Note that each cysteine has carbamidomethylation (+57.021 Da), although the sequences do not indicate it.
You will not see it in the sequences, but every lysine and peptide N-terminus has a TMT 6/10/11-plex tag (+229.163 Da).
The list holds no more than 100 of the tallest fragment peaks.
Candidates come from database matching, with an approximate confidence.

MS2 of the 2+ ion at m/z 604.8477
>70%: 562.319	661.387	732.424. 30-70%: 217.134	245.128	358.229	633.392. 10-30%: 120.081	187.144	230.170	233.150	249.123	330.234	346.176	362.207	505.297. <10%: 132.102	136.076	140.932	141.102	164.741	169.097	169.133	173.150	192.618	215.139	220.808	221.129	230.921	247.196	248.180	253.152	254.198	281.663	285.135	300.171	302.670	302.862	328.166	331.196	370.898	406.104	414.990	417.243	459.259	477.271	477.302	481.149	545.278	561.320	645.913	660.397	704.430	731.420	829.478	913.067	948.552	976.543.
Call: QFGVAPFTI
Reliability: 99%
Could also be: n/a
Modified residues: only the fixed ones
Monoisotopic mass: 1207.6804 Da
Bonds covered: 8 of 8
Taxon: Homo sapiens
Specificity: one end was not made by the enzyme
Matched peaks: 661.387 -> b4, 562.319 -> b3, 732.424 -> b5, 633.392 -> a4, 217.134 -> PF-CO internal, 358.229 -> b1, 245.128 -> PF internal, 233.150 -> y2, 230.170 -> cleaved tag, 505.297 -> b2, 346.176 -> PFT internal, 330.234 -> a1, 249.123 -> FT internal, 120.081 -> imm(F), 362.207 -> y3-H2O, 215.139 -> y2-H2O, 704.430 -> a5, 328.166 -> PFT-H2O internal, 132.102 -> y1, 477.302 -> a2, 829.478 -> b6, 948.552 -> a7, 459.259 -> y4-H2O, 141.102 -> AP-CO internal, 221.129 -> FT-CO internal, 169.097 -> AP internal, 976.543 -> b7, 477.271 -> y4

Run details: Origin (species): Homo sapiens. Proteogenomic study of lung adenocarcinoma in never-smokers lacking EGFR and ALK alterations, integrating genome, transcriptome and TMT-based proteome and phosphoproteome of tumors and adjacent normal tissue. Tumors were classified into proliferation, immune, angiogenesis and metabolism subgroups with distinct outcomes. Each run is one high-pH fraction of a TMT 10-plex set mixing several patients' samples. Recorded for this sample: material: lung tissue; clinical group: never-smoker lung adenocarcinoma without EGFR or ALK alteration; extract: tryptic peptides, high-pH reversed-phase fraction, global proteome; fraction: 16. Protein digestion was performed with trypsin. Instrument: Q Exactive; fragmentation: HCD.